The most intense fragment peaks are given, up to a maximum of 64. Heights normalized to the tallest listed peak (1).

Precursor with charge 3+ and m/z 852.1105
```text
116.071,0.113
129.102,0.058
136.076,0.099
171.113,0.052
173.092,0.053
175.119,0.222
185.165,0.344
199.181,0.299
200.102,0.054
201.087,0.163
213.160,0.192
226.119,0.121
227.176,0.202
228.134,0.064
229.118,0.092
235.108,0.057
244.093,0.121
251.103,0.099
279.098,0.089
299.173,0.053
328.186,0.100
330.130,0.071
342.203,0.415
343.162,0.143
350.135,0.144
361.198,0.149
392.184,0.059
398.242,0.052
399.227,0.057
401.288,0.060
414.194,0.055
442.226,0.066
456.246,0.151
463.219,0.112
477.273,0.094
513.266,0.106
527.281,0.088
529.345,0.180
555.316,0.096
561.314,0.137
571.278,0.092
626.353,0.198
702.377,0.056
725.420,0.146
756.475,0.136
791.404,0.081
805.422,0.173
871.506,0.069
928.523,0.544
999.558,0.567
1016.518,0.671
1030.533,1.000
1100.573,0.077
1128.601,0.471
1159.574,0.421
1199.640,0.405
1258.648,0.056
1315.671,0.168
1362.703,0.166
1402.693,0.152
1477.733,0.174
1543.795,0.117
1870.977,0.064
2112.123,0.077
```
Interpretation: VLDGAVAVLDAQSGVEPQTE[Methyl]TVWR - 65%; VLDGAVAVLDAQSGVE[Methyl]PQTETVWR - 25%; another sequence or form - 10%
Same sequence; the site is what is uncertain.
Protein match: Elongation factor G (fusA, P80868)
Species: Bacillus subtilis
Fragment ions, assuming the first:
- y1, 175.119
- a2, 185.165
- b2, 213.160
- int(GAV), 228.134
- int(DGA), 244.093
- int(GAVA), 299.173
- b3, 328.186
- int(DGAV), 343.162
- y2, 361.198
- int(AVLD), 399.227
- b5, 456.246
- b6, 555.316
- y4, 561.314
- b7, 626.353
- b8, 725.420
- y6, 805.422
- y8, 1030.533
- y9, 1159.574
- y10, 1258.648
- y11, 1315.671
- y12, 1402.693

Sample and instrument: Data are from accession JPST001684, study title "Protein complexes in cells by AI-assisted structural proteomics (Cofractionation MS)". Taxonomy: Bacillus subtilis subsp. subtilis str. 168. Proteins were subjected to digestion with trypsin. MS instrument: Q Exactive.